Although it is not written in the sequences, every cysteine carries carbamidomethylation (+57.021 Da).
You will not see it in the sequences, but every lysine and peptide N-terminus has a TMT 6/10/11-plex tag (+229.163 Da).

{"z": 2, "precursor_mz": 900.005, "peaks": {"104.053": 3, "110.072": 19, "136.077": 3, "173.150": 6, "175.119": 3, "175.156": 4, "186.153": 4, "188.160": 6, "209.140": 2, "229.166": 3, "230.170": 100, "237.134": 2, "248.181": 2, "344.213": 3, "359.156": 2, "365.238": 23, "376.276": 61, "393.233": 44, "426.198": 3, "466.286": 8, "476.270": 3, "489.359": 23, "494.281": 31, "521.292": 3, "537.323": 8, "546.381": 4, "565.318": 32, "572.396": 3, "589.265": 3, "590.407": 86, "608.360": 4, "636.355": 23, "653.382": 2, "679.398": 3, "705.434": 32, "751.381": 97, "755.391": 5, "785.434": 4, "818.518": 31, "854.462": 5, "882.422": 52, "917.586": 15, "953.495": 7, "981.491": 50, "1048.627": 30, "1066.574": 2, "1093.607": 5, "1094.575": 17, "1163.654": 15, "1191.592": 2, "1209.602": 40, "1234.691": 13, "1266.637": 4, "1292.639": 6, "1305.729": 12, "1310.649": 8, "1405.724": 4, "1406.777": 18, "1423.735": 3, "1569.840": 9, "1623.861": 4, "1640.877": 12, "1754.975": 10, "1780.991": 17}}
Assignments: 376.276 (y1 +K), 489.359 (y2 +L), 590.407 (y3 +T), 705.434 (y4 +D), 818.518 (y5 +I), 917.586 (y6 +V), 1048.627 (y7 +M), 1163.654 (y8 +D), 1234.691 (y9 +A), 1305.729 (y10 +A), 1406.777 (y11 +T), 393.233 (b1 +Y), 494.281 (b2 +T), 565.318 (b3 +A), 636.355 (b4 +A), 751.381 (b5 +D), 882.422 (b6 +M), 981.491 (b7 +V), 1094.575 (b8 +I), 1209.602 (b9 +D), 1310.649 (b10 +T), 1423.735 (b11 +L), 572.396 (y3-H2O), 476.270 (b2-H2O), 1191.592 (b9-H2O), 1292.639 (b10-H2O), 1405.724 (b11-H2O), 365.238 (a1), 466.286 (a2), 537.323 (a3), 608.360 (a4), 953.495 (a7), 1066.574 (a8), 359.156 (TAAD internal), 104.053 (imm M), 136.077 (imm Y), 230.170 (intact tag)
Best match: YTAADMVIDTLK
Match confidence: 0.99
Also possible: -
Modifications: only the fixed ones; Elemental formula: C75[13C]8H137N15[15N]2O24S; Calculated monoisotopic mass: 1797.9952 Da; Explained intensity: 86%; Observed mass: 1797.995 Da; Stretches of unproven order: none

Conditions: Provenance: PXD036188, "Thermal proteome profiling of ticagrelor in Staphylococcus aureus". Organism of origin: Staphylococcus aureus. Cells or lysate treated with ticagrelor doses, heated across a temperature range; soluble protein collected, processed by modified SP3, trypsin-digested, TMT-labelled, analysed by shotgun LC-MS/MS on a Q Exactive Orbitrap. Recorded for this sample: tmt mix: ticagrelor doses and temperatures (2D thermal proteome profiling). Proteins were proteolysed with trypsin. Instrument used: Q Exactive.